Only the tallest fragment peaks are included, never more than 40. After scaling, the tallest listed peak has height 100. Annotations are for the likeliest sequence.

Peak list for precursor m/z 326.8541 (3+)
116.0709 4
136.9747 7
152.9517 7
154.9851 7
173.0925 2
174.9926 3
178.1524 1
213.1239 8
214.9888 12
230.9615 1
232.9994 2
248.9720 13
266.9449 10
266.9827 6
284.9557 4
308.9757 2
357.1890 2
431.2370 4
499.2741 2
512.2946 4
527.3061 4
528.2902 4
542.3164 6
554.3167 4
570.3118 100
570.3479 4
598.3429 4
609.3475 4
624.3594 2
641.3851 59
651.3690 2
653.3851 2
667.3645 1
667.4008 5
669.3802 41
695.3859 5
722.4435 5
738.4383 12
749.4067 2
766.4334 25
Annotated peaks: b_5 570.3118; a_6 641.3851; b_6 669.3802; b_7 766.4334; a_7 738.4383; y_2 213.1239; a_5 542.3164; y_1 116.0709; internal ERGR 499.2741; b_6-H2O 651.3690; a_2 173.0925; b_3 357.1890; b_7-NH3 749.4067
Proposed peptide: AERGRVPPP
Reliability: probable
Molecular formula: C42H71N15O12; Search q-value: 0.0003; Source protein: Suppressor APC domain-containing protein 2 (SAPCD2, Q86UD0)

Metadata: Taxonomy: Homo sapiens. Immunopeptidomics of HLA class I peptides from HCT116 colon cancer cells treated with the PRMT5 inhibitor T1-44 or DMSO vehicle. The aim is to find retained-intron-derived peptides presented on MHC class I after PRMT5 inhibition. The experiment did not involve protease digestion of the sample. Instrument: Orbitrap Fusion Lumos.